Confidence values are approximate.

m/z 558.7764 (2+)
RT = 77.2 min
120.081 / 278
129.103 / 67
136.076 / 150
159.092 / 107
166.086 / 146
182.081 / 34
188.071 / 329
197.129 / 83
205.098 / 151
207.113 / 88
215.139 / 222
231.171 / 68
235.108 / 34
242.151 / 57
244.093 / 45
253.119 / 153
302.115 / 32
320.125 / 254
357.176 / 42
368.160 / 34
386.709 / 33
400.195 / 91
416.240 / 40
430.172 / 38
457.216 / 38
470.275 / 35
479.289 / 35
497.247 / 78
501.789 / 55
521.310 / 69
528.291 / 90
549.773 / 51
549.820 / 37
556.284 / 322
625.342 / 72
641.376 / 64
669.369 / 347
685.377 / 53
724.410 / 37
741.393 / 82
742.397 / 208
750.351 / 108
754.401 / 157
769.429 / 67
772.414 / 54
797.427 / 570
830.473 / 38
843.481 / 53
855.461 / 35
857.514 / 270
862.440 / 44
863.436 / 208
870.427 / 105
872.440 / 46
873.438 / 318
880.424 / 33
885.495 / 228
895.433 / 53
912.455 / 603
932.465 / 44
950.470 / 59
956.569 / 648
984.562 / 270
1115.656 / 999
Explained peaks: 205.098: y1+, 320.125: y2+, 400.195: b3+, 457.216: b4+, 556.284: b5+, 669.369: b6+, 797.427: b7+, 912.455: b8+, 302.115: y2-H2O+, 430.172: y3-H2O+, 895.433: b8-NH3+, 528.291: a5+, 641.376: a6+, 769.429: a7+, 549.773: precursor-H2O++, 357.176: internal LQD, 159.092: W immonium
Suggested sequence: RQDGVLQDW
Conf.: 99%
PTMs: none | Formula: C48H73N15O16 | Monoisotopic mass: 1115.5360 Da | Error: +2.0 ppm | Explained intensity: 32% | Bond coverage: 6 of 8 | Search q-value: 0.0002 | Protein's organism: Homo sapiens | Neutral mass: 1115.538 Da

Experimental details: This one is from Homo sapiens. The sample: material: primary tumor tissue (colon); clinical group: gastrointestinal stromal tumor; extract: HLA class I peptides (W6/32 immunoprecipitation). The workflow contained no protease digestion step. The instrument used was Orbitrap Ascend.